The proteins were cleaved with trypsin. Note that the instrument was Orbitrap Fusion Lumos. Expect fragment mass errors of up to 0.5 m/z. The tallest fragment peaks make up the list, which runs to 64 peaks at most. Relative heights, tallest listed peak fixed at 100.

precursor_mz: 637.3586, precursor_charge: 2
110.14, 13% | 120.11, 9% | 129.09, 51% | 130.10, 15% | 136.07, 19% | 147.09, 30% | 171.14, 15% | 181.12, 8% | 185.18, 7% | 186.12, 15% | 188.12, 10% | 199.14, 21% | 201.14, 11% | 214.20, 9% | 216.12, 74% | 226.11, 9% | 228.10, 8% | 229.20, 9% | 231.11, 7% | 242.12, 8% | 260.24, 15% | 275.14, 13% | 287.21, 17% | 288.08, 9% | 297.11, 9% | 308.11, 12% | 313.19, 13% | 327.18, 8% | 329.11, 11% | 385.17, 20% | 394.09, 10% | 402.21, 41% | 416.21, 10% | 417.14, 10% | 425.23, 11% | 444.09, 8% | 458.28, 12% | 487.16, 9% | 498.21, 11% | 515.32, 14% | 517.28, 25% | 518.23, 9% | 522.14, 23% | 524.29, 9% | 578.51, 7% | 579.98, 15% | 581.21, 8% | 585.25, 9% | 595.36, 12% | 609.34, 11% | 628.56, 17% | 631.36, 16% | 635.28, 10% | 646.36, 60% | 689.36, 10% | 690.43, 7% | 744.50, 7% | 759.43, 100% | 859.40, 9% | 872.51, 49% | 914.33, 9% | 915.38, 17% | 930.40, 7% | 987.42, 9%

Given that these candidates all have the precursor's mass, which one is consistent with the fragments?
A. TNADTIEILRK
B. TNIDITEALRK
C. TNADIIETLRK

Option C, TNADIIETLRK.

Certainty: 98%
Fragment matches:
759.43	y6
216.12	b2
646.36	y5
129.09	y1-H2O
872.51	y7
402.21	b4
147.09	y1
517.28	y4
199.14	b2-NH3
385.17	b4-NH3
628.56	p-H2O++
287.21	b3
515.32	b5
498.21	b5-NH3
416.21	y3
188.12	a2
518.23	y4 isotope